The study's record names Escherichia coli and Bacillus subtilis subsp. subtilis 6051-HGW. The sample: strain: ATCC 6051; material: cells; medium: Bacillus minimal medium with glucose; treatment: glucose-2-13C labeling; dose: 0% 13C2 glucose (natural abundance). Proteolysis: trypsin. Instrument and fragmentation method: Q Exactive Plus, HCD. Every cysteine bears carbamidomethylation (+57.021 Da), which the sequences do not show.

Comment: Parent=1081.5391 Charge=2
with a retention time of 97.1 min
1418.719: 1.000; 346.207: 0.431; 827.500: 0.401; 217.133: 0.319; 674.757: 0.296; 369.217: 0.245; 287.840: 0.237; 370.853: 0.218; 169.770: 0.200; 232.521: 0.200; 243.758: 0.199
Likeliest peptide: NTPFNGISCTGWPVATIAAGK [60%]
Neutral mass: 2161.064 Da
Peaks accounted for: y4 346.207, y9 827.500, y14 1418.719